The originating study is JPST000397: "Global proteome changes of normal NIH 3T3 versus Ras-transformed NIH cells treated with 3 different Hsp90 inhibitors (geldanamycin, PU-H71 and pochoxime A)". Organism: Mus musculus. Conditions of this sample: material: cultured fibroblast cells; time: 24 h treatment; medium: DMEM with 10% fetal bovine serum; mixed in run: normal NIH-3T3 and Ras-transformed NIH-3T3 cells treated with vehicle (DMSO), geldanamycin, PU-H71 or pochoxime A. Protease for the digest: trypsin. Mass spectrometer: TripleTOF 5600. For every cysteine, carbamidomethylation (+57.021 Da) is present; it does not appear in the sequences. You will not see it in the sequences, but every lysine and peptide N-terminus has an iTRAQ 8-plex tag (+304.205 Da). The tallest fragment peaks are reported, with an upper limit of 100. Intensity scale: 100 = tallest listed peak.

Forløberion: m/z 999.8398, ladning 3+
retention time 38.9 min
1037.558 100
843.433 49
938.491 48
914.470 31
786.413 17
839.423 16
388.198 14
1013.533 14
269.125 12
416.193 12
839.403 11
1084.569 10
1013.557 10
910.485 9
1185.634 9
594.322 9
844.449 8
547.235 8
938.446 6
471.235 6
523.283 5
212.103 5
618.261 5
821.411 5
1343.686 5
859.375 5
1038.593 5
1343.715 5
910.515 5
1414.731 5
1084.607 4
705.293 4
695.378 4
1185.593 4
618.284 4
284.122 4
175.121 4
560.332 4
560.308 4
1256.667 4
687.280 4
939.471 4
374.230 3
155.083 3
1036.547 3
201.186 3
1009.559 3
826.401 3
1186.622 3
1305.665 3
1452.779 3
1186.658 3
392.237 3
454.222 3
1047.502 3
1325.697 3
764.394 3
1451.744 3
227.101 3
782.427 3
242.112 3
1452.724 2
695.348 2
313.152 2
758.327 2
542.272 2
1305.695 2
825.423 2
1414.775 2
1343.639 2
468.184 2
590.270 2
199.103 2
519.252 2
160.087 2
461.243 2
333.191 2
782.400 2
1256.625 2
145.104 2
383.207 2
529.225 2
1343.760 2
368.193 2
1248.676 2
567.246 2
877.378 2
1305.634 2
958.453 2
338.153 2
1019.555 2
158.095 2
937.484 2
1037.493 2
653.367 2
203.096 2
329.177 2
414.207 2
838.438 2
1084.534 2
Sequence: SMATSGVVPGGGFMASATAVAGPEVQTGR
Est. probability: 99%
Modifications: only the fixed ones
Calculated mass: 2996.5002 Da
Error: -0.9 ppm
Source protein: EGF-containing fibulin-like extracellular matrix protein 1 (Efemp1, Q8BPB5)
Position in protein: 106-134
Organism: Mus musculus
Measured neutral mass: 2996.498 Da
Order not shown by the fragments: P9-G11, P23-E24, T27-G28
Fragment assignments:
mz,ion
1037.558,b8
843.433,y8
938.491,b7
914.470,y9
786.413,y7
839.423,b6
1013.533,y10
269.125,int(PGGG)
416.193,int(PGGGF)
1084.569,y11
1185.634,y12
594.322,b3
547.235,int(PGGGFM)
523.283,b2
212.103,int(PGG)
821.411,b6-H2O
1343.686,y14
1414.731,y15
695.378,b4
284.122,int(GPE)
175.121,y1
560.308,y5
1256.667,y13
155.083,int(PG)
1009.559,a8
826.401,y8-NH3
1305.665,b12
392.237,b1
1325.697,y14-H2O
764.394,b5-H2O
227.101,int(PE)
1452.724,b13
825.423,y8-H2O
461.243,y4
333.191,y3
782.400,b5
1248.676,b11
1019.555,b8-H2O
158.095,y1-NH3